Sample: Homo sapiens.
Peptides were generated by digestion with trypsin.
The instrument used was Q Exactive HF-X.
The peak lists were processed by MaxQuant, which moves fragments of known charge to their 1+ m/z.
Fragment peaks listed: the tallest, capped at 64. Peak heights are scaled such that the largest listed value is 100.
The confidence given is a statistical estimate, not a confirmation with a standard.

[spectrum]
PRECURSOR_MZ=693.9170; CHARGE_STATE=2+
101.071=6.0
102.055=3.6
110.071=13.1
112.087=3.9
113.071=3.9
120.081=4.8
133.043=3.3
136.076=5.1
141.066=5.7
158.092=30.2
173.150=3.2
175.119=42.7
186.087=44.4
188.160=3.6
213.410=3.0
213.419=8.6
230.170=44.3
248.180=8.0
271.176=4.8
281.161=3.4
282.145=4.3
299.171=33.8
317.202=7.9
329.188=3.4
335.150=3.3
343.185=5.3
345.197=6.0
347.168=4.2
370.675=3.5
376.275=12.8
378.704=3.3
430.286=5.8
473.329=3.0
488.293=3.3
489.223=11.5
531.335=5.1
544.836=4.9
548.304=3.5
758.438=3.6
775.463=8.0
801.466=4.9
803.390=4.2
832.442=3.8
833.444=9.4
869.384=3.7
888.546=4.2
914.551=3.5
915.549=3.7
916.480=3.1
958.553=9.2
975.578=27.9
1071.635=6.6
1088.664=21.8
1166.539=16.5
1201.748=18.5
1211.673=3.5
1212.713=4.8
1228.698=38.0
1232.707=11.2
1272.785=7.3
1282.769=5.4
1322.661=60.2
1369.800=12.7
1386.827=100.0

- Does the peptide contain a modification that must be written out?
  Yes, report a TMT 6/10/11-plex tag on K8.

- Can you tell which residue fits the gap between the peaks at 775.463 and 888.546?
  Delta = 113.083; match: leucine or isoleucine (L/I) (residue mass 113.084).

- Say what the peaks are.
  112.09: imm. R-NH3; 158.09: a2+; 175.12: y1+; 186.09: b2+; 230.17: whole tag; 271.18: a3+; 281.16: b3-H2O+; 282.15: b3-NH3+; 299.17: b3+; 347.17: y3+; 488.29: y7++; 544.84: y8++; 758.44: y5-NH3+; 775.46: y5+; 888.55: y6+; 958.55: y7-NH3+; 975.58: y7+; 1071.64: y8-NH3+; 1088.66: y8+; 1201.75: y9+; 1212.71: b10+; 1272.79: y10+; 1386.83: precursor+

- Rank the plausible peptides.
  1. NALLSLAK[TMT6plex]GDR, near certain, 99%

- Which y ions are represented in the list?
  y1, y3, y5, y6, y7, y8, y9 and y10.

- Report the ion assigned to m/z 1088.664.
  m/z 1088.664: y8+, the last 8 residues (LSLAKGDR), charge 1+.

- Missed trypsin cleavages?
  1 missed, following K8.